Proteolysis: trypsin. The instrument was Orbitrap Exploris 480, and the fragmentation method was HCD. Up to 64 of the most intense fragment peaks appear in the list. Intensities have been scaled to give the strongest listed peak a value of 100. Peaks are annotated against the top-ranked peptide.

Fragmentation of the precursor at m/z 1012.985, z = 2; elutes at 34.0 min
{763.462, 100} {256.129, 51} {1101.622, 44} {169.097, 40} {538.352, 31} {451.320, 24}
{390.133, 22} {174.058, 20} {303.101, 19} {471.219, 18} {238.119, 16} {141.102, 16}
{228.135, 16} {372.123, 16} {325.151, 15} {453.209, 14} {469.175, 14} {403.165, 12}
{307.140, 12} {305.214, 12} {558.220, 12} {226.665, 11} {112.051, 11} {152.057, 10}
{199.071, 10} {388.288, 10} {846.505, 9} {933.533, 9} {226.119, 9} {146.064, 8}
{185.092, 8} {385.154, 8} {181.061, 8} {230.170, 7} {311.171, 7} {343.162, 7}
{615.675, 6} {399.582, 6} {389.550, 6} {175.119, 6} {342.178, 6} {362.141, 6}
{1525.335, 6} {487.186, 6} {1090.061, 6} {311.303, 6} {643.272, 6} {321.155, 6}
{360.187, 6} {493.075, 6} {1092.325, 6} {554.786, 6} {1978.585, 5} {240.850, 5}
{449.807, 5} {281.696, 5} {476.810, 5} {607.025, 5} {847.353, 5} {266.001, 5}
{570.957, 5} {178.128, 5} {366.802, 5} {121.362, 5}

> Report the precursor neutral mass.
By the relation M = (m/z − 1.00728) × 2, M is 2023.955 Da.

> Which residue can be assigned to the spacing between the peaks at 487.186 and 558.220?
Observed difference: 71.034. Matching residue: alanine (A). Residue mass: 71.037.

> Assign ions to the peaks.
{"y1": 451.320, "y2": 538.352, "y4": 763.462, "b1": 174.058, "b2": 303.101, "b3": 390.133, "b4": 487.186, "b5": 558.220, "y5-CH4SO": 846.505, "y6-CH4SO": 933.533, "y8-CH4SO": 1101.622, "b3-H2O": 372.123, "b4-H2O": 469.175, "a1": 146.064, "a3": 362.141, "int. SPA-H2O": 238.119, "int. SPA": 256.129, "int. SPAS": 343.162, "int. PASM[+15.9949]": 403.165, "int. PASSQ": 471.219, "intact tag": 305.214}

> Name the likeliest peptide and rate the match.
1. [+42.0106]-MESPASSQPASM[+15.9949]PQSK[+304.2071], 99%

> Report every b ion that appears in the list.
b1, b2, b3, b4 and b5.

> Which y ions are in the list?
y1, y2 and y4.

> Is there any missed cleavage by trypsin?
It has none.